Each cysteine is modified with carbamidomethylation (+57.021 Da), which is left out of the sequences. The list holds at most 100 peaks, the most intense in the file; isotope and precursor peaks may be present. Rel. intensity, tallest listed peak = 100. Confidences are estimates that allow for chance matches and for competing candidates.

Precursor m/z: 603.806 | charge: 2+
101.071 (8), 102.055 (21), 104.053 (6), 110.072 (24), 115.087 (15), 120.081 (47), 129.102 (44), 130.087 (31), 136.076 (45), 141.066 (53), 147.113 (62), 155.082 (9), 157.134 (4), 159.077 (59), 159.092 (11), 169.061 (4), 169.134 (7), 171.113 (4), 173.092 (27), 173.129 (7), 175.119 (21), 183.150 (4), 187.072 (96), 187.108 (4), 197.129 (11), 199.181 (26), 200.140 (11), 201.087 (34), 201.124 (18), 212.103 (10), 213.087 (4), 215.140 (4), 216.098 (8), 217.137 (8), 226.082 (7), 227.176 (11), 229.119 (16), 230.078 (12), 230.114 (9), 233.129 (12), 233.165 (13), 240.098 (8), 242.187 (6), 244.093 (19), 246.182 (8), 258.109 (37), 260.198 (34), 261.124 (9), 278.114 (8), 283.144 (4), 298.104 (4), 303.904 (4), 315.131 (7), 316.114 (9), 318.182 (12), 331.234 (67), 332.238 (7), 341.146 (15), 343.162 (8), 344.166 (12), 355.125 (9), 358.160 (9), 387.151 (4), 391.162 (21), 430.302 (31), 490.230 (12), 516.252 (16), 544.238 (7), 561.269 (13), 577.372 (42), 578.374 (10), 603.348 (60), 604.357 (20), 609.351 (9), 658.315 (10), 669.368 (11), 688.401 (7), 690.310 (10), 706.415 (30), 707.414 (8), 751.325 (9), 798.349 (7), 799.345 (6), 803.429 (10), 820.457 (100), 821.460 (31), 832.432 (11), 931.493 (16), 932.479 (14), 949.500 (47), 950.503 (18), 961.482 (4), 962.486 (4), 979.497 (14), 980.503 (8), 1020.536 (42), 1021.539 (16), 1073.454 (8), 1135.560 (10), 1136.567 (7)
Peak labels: 102.06 E immonium, 120.08 F immonium, 129.10 y1-H2O, 130.09 y1-NH3, 147.11 y1, 159.08 a2, 169.06 b2-H2O, 171.11 VA internal, 173.09 AE-CO internal, 187.07 b2, 201.09 AE internal, 216.10 EN-CO internal, 226.08 EN-H2O internal, 230.11 a3, 240.10 b3-H2O, 242.19 y2-H2O, 244.09 EN internal, 258.11 b3, 260.20 y2, 298.10 N(deam)AE-H2O internal, 315.13 AEN internal, 316.11 N(deam)AE internal, 318.18 FVA internal, 331.23 y3, 332.24 y3 isotope, 387.15 b4, 391.16 NEF internal, 430.30 y4, 490.23 NEFV internal, 577.37 y5, 578.37 y5 isotope, 688.40 y6-H2O, 706.42 y6, 707.41 y6 isotope, 803.43 y7-NH3, 820.46 y7, 821.46 y7 isotope, 931.49 y8-H2O, 932.48 y8-NH3, 949.50 y8, 950.50 y8 isotope, 1020.54 y9, 1021.54 y9 isotope, 1135.56 y10, 1136.57 y10 isotope
Suggested sequence: AN(deam)AENEFVALK (near certain)
Modified residues: deamidation on N2; Elemental formula: C53H83N13O19; Calculated monoisotopic mass: 1205.5928 Da; Share of listed intensity explained: 62%; From protein: Keratin, type II cuticular Hb4 (KRT84, Q9NSB2); Taxon: Homo sapiens; Residues the ladder does not order: none

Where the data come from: Sampled organism(s): Homo sapiens. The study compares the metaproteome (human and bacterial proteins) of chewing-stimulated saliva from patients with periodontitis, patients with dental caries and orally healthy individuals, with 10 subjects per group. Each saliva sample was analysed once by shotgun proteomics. Conditions of this sample: material: stimulated saliva; extract: LysC and trypsin digest; method: nano-LC C18 reversed phase, Q Exactive HF, top12 DDA HCD. For digestion, trypsin was used. The technique used to fragment the peptides was HCD.